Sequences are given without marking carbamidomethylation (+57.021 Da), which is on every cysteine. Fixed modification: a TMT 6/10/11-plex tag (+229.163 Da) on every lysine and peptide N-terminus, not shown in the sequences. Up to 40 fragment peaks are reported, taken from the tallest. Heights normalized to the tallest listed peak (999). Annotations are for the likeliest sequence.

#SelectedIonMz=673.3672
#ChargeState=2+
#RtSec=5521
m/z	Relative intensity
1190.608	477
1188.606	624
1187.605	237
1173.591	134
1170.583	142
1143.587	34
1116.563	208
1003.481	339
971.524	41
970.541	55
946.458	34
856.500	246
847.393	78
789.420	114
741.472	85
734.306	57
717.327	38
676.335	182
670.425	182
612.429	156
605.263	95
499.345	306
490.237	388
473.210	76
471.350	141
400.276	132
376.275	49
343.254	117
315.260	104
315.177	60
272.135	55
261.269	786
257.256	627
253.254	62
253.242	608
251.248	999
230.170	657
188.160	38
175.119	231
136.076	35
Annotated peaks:
mz,ion
175.12,y1+
230.17,intact tag
272.14,y2-NH3+
315.26,a1+
343.25,b1+
400.28,b2+
471.35,a3+
473.21,y4-NH3+
490.24,y4+
499.35,b3+
605.26,y5+
612.43,b4+
734.31,y6+
741.47,b5+
847.39,y7+
856.50,b6+
946.46,y8+
970.54,b7+
1003.48,y9+
Candidate sequences: {"LGVIEDNSNR": "99%"}
Formula: C53[13C]4H97N16[15N]O20; Backbone bonds with an ion: 8 of 9; Precursor neutral mass: 1344.720 Da; Residues whose order the peaks leave open: S8-N9

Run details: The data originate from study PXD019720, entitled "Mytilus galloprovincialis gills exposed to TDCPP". The sample was prepared from Mytilus galloprovincialis. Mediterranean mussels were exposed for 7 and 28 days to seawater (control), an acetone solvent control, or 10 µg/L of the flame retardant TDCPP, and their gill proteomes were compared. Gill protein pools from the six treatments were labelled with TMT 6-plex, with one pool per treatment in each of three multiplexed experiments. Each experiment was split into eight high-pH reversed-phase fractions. Recorded for this sample: run type: fraction series; material: gills; mixed conditions: control, solvent control (acetone) and TDCPP 10 µg/L at 7 and 28 days; extract: high pH reversed-phase peptide fraction; fraction: fraction 3. The proteins had been digested by trypsin. The instrument used was LTQ Orbitrap Elite.